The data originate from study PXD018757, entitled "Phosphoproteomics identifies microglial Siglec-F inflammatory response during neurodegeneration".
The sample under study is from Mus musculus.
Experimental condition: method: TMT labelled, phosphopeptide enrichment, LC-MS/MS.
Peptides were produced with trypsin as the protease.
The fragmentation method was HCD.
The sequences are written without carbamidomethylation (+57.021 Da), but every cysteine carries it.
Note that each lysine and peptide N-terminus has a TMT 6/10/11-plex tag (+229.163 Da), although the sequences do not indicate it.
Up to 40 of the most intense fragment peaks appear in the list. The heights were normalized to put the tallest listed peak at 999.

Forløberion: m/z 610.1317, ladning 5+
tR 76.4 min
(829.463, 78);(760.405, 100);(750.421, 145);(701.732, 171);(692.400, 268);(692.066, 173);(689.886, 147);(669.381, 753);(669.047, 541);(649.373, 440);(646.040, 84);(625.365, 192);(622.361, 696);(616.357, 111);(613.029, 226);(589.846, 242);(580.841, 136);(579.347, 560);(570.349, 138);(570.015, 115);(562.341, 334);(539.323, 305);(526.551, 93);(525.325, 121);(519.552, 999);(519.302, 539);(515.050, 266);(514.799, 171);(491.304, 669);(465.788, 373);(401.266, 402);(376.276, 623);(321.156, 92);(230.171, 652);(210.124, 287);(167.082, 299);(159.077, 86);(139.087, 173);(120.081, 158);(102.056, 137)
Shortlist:
1. VKDEFTAEKEAS(+79.97)PPTSADK (fairly high, 95%)
Modifications: phosphorylation on S12
Chemical formula: C120[13C]16H221N26[15N]4O45P
Taxon: Mus musculus
Order taken from the database: V1-D3, S12-P14
Assignments: 376.28 [y1]; 491.30 [y2]; 562.34 [y3]; 649.37 [y4]; 750.42 [y5]; 401.27 [b3 2+]; 465.79 [b4 2+]; 539.32 [b5 2+]; 589.85 [b6 2+]; 625.37 [b7 2+]; 689.89 [b8 2+]; 579.35 [b9 3+]; 622.36 [b10 3+]; 646.04 [b11 3+]; 829.46 [y6-H2O]; 580.84 [b6-H2O 2+]; 616.36 [b7-H2O 2+]; 159.08 [internal SA]; 102.06 [Imm-E]; 120.08 [Imm-F]; 230.17 [whole tag]